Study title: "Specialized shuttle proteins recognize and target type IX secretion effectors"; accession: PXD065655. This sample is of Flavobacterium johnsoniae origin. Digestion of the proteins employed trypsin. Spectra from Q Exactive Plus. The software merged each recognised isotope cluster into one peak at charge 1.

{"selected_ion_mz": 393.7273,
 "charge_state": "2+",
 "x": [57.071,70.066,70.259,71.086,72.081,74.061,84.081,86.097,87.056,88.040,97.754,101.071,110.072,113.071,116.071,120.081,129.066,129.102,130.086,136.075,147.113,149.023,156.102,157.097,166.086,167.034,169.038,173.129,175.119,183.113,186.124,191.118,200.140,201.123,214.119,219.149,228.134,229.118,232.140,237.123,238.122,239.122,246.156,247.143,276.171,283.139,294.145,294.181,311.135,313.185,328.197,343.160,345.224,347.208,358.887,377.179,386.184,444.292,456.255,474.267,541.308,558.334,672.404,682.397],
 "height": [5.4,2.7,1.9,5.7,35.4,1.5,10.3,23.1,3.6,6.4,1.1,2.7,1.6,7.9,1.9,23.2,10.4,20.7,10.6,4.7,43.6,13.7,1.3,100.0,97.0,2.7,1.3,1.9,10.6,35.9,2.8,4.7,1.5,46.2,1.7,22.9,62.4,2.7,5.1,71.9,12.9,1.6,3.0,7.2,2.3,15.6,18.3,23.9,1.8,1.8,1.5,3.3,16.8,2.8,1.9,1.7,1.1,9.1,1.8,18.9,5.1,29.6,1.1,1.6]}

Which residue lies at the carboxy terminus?
Arginine (R)

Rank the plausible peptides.
1. DLNVVAR | secure, 98%

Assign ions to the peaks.
201.123 is a2, 72.081 is imm. V, 558.334 is y5, 86.097 is imm. L/I, 345.224 is y3, 175.119 is y1, 444.292 is y4, 88.040 is a1, 87.056 is imm. N, 343.160 is b3, 246.156 is y2, 229.118 is b2, 313.185 is int(NVV), 328.197 is y3-NH3

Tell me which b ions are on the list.
b2 and b3.

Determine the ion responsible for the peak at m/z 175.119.
m/z 175.119 represents y1, namely the last residue (R), charge 1+.

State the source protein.
Phosphate-selective porin O and P (SAMN05444388_11164, A0A1M7EWZ4), residues 249 to 255; number of other genes with the same peptide: 1.

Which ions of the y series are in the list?
y1, y2, y3, y4 and y5.